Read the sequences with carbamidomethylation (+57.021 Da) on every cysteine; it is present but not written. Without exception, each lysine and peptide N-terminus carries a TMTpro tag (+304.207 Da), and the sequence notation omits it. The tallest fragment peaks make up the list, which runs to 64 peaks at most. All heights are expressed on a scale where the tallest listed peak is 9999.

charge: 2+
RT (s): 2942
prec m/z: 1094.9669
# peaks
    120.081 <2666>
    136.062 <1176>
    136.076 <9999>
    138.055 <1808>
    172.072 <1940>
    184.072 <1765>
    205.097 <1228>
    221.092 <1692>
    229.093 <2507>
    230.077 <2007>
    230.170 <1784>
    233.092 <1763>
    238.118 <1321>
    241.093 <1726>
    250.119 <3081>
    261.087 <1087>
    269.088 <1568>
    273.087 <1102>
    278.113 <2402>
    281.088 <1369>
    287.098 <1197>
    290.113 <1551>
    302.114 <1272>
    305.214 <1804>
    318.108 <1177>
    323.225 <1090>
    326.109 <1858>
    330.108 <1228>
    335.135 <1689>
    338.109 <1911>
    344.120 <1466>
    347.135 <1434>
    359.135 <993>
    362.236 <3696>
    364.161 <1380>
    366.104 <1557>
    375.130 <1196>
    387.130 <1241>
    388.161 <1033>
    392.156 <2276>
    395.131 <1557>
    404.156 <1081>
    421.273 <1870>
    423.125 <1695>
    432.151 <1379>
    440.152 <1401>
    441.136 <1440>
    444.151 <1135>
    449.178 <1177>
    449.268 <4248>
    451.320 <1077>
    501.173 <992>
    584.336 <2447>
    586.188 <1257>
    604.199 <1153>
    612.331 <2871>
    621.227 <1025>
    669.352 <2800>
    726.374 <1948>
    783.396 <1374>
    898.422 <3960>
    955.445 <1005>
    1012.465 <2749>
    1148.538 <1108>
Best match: GSYGGGDGGYNGFGGDGGNYG
Estimated confidence: good
Molecular formula: C87[13C]7H126N24[15N]2O35; Intensity explained: 52%; Bond coverage: 9 of 20; Peptide ends: one end was not made by the enzyme; Residues whose order the peaks leave open: Y10-G21
Peak annotations: 120.081: imm(F); 136.076: imm(Y); 172.072: internal GGG; 221.092: y2-H2O; 229.093: internal GGN; 230.077: internal GGD; 278.113: internal YGG; 287.098: internal GGGD; 305.214: cleaved tag; 335.135: y3-H2O; 344.120: internal DGGN; 362.236: b1; 392.156: y4-H2O; 421.273: a2; 449.268: b2; 584.336: a3; 612.331: b3; 621.227: y7-H2O; 669.352: b4; 726.374: b5; 783.396: b6; 898.422: b7; 955.445: b8; 1012.465: b9

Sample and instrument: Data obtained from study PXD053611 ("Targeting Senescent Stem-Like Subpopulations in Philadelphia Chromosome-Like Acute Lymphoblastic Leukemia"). Material from Mus musculus was analysed. Experimental condition: run type: fraction series; material: leukemia cells from xenograft; health: CRLF2-rearranged Ph-like B-cell acute lymphoblastic leukemia; treatment: ruxolitinib in vivo; extract: TiO2 phosphopeptide enrichment; mixed channels: ruxolitinib 0, 3, 7, 28, 56 days in two xenograft models; fraction: 15. Proteins were cut into peptides with trypsin. Fragment spectra were generated by HCD and measured on Q Exactive HF.